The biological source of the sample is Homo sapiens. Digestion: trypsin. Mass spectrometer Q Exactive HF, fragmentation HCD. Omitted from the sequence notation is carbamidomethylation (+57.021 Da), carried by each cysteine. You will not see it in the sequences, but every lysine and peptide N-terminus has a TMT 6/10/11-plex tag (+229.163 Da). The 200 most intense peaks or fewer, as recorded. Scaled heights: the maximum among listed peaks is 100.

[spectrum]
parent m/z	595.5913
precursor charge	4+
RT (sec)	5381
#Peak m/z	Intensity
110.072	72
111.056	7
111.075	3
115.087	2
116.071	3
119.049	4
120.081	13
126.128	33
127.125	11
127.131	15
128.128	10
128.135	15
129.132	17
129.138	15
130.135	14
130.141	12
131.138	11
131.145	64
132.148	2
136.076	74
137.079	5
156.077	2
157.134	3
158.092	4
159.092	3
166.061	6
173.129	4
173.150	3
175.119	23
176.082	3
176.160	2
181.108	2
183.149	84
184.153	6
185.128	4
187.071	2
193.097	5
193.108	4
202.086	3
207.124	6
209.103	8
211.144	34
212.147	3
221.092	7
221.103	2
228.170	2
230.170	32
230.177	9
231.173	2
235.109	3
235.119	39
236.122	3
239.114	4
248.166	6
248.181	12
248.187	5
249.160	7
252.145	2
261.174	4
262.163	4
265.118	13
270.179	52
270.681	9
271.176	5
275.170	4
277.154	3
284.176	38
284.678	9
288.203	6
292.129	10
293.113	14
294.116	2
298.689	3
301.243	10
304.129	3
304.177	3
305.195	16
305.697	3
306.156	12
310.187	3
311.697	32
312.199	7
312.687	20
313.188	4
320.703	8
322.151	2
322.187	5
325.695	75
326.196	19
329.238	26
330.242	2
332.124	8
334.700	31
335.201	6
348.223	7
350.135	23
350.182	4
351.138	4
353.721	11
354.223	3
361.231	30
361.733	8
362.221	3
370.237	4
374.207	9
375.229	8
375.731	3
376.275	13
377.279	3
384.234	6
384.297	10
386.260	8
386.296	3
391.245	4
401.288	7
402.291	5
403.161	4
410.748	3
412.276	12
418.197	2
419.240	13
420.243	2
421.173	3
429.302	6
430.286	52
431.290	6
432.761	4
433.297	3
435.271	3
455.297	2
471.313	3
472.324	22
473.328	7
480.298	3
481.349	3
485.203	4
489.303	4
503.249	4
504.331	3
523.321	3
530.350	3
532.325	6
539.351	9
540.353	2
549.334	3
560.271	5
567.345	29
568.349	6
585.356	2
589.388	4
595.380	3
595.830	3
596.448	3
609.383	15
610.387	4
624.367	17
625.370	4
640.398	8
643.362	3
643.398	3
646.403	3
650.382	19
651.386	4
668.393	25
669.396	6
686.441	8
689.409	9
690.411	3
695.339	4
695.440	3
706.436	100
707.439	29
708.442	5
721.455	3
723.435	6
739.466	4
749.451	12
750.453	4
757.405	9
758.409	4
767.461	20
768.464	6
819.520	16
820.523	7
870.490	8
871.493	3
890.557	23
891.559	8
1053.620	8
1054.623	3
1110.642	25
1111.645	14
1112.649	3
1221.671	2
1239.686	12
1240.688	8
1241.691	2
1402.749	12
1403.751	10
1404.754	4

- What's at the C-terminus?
  Arginine [R].

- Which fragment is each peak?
  175.119: y1
288.203: y2
401.288: y3
472.324: y4
609.383: y5
305.195: y5(2+)
706.436: y6
353.721: y6(2+)
819.520: y7
890.557: y8
1053.620: y9
1110.642: y10
1239.686: y11
1402.749: y12
329.238: b1
430.286: b2
567.345: b3
284.176: b3(2+)
668.393: b4
334.700: b4(2+)
767.461: b5
384.234: b5(2+)
432.761: b6(2+)
489.303: b7(2+)
158.092: y1-NH3
271.176: y2-NH3
455.297: y4-NH3
689.409: y6-NH3
1221.671: y11-H2O
412.276: b2-H2O
549.334: b3-H2O
275.170: b3-H2O(2+)
650.382: b4-H2O
325.695: b4-H2O(2+)
749.451: b5-H2O
375.229: b5-H2O(2+)
480.298: b7-H2O(2+)
301.243: a1
539.351: a3
640.398: a4
739.466: a5
157.134: int AL-CO
181.108: int HA-CO
183.149: int PI-CO
185.128: int AL
187.071: int EG
193.097: int GY-CO
207.124: int PH-CO
209.103: int HA
211.144: int PI
221.092: int GY
221.103: int TH-H2O
235.109: int YA
235.119: int PH
239.114: int TH
249.160: int IY-CO
265.118: int YE-CO
277.154: int IY
292.129: int GYA
293.113: int YE
306.156: int PHA
322.187: int HAI
332.124: int YEG-H2O
350.135: int YEG
374.207: int PIY
419.240: int ALPH
421.173: int EGYA
435.271: int HAIL
503.249: int PIYE
532.325: int PHAIL
560.271: int PIYEG
110.072: Imm-H
136.076: Imm-Y
230.170: whole tag
126.128: tag reporter
127.125: tag reporter
127.131: tag reporter
128.128: tag reporter
128.135: tag reporter
129.132: tag reporter
129.138: tag reporter
130.135: tag reporter
130.141: tag reporter
131.138: tag reporter
131.145: tag reporter
111.075: Imm-H iso1
132.148: tag reporter iso1
137.079: Imm-Y iso1
184.153: int PI-CO iso1
212.147: int PI iso1
231.173: whole tag iso1
236.122: int PH iso1
284.678: b3(2+) iso1
294.116: int YE iso1
305.697: y5(2+) iso1
326.196: b4-H2O(2+) iso1
330.242: b1 iso1
335.201: b4(2+) iso1
351.138: int YEG iso1
354.223: y6(2+) iso1
375.731: b5-H2O(2+) iso1
420.243: int ALPH iso1
431.290: b2 iso1
473.328: y4 iso1
540.353: a3 iso1
568.349: b3 iso1
610.387: y5 iso1
651.386: b4-H2O iso1
669.396: b4 iso1
690.411: y6-NH3 iso1
707.439: y6 iso1
708.442: y6 iso2
750.453: b5-H2O iso1
768.464: b5 iso1
820.523: y7 iso1
891.559: y8 iso1
1054.623: y9 iso1
1111.645: y10 iso1
1112.649: y10 iso2
1240.688: y11 iso1
1241.691: y11 iso2
1403.751: y12 iso1
1404.754: y12 iso2

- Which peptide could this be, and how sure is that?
  VTHTVPIYEGYALPHAILR - firm

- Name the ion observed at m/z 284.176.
  Ion b3(2+) is the peak at m/z 284.176: the first 3 residues (VTH), charge 2+.

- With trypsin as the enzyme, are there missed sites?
  It has none.

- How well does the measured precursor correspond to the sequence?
  +2.0 ppm, based on a calculated m/z of 595.5901.